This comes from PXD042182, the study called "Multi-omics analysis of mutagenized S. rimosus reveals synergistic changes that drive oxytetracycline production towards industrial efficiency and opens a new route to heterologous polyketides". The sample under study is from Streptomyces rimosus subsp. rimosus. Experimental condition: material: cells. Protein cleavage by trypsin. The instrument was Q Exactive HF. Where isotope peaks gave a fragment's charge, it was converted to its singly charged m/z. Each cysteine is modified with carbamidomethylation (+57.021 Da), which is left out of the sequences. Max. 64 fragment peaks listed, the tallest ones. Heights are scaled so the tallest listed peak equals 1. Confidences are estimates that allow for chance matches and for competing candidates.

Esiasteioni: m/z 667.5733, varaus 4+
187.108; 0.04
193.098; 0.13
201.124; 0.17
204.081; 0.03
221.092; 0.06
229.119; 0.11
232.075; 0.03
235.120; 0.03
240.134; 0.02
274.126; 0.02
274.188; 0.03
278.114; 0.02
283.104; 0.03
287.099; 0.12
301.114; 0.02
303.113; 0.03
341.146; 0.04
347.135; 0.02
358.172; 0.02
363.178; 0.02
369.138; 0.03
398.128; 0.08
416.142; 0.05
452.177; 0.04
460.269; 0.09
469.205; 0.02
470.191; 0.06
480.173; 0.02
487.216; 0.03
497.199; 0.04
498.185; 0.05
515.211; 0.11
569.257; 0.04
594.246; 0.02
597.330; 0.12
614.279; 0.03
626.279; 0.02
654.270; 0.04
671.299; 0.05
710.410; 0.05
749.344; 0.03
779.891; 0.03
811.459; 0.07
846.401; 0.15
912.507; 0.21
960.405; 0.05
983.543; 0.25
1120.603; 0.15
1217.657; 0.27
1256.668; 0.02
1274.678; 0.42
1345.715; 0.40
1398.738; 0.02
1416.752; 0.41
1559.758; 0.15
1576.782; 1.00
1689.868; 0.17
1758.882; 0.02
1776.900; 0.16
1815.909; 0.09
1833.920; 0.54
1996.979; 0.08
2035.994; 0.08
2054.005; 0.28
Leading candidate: VEGNDVGYGSICAAGPHATTLHWVR (99%)
PTMs: only the fixed ones
Elemental formula: C116H175N35O36S
Precursor error: -0.7 ppm
Organism: Streptomyces rimosus
Measured neutral mass: 2666.264 Da
Fragment matches: 193.098 -> GY-CO internal | 201.124 -> a2 | 204.081 -> CA-CO internal | 221.092 -> GY internal | 229.119 -> b2 | 232.075 -> CA internal | 235.120 -> PH internal | 274.188 -> y2 | 278.114 -> GYG internal | 283.104 -> EGN-H2O internal | 287.099 -> GND internal | 301.114 -> EGN internal | 303.113 -> CAA internal | 363.178 -> AGPH internal | 416.142 -> EGND internal | 460.269 -> y3 | 487.216 -> a5 | 497.199 -> b5-H2O | 498.185 -> b5-NH3 | 515.211 -> b5 | 597.330 -> y4 | 614.279 -> b6 | 654.270 -> b7-NH3 | 671.299 -> b7 | 710.410 -> y5 | 779.891 -> y14-H2O^2+ | 811.459 -> y6 | 912.507 -> y7 | 960.405 -> b10-H2O | 983.543 -> y8 | 1120.603 -> y9 | 1217.657 -> y10 | 1256.668 -> y11-H2O | 1274.678 -> y11 | 1345.715 -> y12 | 1398.738 -> y13-H2O | 1416.752 -> y13 | 1559.758 -> y14-NH3 | 1576.782 -> y14 | 1689.868 -> y15 | 1758.882 -> y16-H2O | 1776.900 -> y16 | 1815.909 -> y17-H2O | 1833.920 -> y17 | 1996.979 -> y18 | 2035.994 -> y19-H2O | 2054.005 -> y19